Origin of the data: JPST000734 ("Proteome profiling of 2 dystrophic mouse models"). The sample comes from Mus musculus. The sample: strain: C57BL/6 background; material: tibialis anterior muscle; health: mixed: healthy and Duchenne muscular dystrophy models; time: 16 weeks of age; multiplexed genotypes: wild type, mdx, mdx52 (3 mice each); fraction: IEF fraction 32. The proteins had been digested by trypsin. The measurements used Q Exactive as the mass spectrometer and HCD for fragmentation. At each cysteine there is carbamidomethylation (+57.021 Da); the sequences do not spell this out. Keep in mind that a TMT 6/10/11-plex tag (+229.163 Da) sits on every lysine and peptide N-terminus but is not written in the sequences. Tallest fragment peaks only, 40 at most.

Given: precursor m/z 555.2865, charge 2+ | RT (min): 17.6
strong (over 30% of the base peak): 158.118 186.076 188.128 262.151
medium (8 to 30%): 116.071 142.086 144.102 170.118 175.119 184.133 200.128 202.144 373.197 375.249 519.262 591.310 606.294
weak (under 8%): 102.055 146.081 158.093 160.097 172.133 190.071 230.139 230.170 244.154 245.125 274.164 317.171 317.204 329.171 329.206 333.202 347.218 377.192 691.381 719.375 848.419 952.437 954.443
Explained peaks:
immonium E 102.055
y1-17 158.093
y1 175.119
whole tag 230.170
y2-17 245.125
y2 262.151
b1 317.204
b3 519.262
y5 591.310
b4 606.294
a5 691.381
b5 719.375
b6 848.419
Candidate: SSDSLESR (prob. 0.99)
Formula: C41[13C]4H77N12[15N]O19 | Precursor error: +1.9 ppm | Share of listed intensity explained: 26% | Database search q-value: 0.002 | Protein match: Torsin-1A-interacting protein 1 (Tor1aip1, Q921T2) | Residues: 252-259 | Protein's organism: Mus musculus | Neutral mass: 1108.558 Da | Order not shown by the fragments: S2-D3